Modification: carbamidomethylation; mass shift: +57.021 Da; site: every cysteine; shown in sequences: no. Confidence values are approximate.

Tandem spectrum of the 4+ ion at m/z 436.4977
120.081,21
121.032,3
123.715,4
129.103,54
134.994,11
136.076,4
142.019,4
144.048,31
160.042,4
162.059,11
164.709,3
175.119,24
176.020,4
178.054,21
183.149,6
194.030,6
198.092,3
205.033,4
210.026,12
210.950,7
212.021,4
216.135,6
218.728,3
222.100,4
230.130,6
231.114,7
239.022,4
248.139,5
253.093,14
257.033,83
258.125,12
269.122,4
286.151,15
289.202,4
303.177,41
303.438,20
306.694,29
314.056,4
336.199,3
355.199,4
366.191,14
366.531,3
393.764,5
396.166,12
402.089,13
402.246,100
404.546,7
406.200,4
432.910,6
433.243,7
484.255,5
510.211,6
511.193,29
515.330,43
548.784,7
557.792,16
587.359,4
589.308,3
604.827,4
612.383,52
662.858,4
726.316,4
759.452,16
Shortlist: {"QFHDSKIKFPLVQR": 0.99}
Theoretical neutral mass: 1741.9628 Da | Precursor error: -0.6 ppm | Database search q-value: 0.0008 | Organism: Drosophila virilis
Fragment ions: imm F 120.081; y1 175.119; b3-H2O++ 198.092; int SK 216.135; a2 248.139; int HD 253.093; b2-H2O 258.125; b7+++ 286.151; y2 303.177; y5++ 306.694; b3-NH3 396.166; y3 402.246; b8-NH3++ 484.255; b4-H2O 510.211; b4-NH3 511.193; y4 515.330; b9-NH3++ 557.792; y5 612.383; b11-NH3++ 662.858; b6-NH3 726.316; y6 759.452

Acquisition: The sample derives from Drosophila virilis. FLAG pull-down; on-bead trypsin digestion, reduction, alkylation, desalting; Ultimate 3000 nanoLC, 15 cm ReproSil C18-AQ column, 50-min acetonitrile gradient; Q Exactive HF, data-dependent top-10 acquisition, label-free. The sample: treatment: FLAG pull-down of MSL2vir-FLAG; extract: anti-FLAG affinity purification, on-bead tryptic digest. The peptides come from proteins digested with trypsin. Instrument: Q Exactive HF, HCD.